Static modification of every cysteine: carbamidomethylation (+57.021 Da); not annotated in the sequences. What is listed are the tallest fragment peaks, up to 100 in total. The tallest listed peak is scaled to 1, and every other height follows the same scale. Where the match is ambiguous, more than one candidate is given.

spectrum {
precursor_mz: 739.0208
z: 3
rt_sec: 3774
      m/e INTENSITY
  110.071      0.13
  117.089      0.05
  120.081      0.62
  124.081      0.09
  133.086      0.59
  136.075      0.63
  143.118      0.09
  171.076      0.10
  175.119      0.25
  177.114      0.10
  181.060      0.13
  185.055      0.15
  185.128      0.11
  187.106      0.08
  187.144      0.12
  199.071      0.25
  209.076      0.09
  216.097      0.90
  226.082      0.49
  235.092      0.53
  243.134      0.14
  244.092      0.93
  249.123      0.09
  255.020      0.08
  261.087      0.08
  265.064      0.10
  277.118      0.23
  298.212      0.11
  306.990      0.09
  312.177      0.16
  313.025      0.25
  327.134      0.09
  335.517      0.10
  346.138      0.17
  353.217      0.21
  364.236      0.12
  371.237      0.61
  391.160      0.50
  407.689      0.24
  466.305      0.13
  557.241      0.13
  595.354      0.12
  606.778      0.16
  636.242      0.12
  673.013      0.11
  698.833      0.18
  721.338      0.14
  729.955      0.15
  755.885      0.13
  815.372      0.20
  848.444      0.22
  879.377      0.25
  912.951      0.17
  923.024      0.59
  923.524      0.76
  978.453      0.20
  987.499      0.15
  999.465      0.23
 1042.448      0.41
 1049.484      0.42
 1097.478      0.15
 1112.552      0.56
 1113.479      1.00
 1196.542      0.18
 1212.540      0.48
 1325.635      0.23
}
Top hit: NEFESVLALVAYYQM(ox)EHR (0.99)
Modified residues: oxidation on M15; Formula: C99H147N25O31S; Intensity explained: 50%; Backbone bonds with an ion: 10 of 17; Protein: NCK-interacting protein with SH3 domain (NCKIPSD, Q9NZQ3); Species: Homo sapiens; Measured neutral mass: 2214.041 Da
Peak identities: imm H (110.071) | imm F (120.081) | imm Y (136.075) | y1 (175.119) | internal LA (185.128) | internal SV (187.106) | a2 (216.097) | b2-H2O (226.082) | b2 (244.092) | internal EF-CO (249.123) | internal EF (277.118) | internal LAL (298.212) | y2 (312.177) | internal YY (327.134) | b3 (391.160) | y8²⁺ (557.241) | y9²⁺ (606.778) | y11²⁺ (698.833) | y6 (879.377) | y15²⁺ (912.951) | y7 (1042.448) | y8-CH4SO (1049.484) | y8 (1113.479) | y9 (1212.540) | y10 (1325.635)

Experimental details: Sample from Homo sapiens. Digestion protease: trypsin. Which fragmentation method? HCD.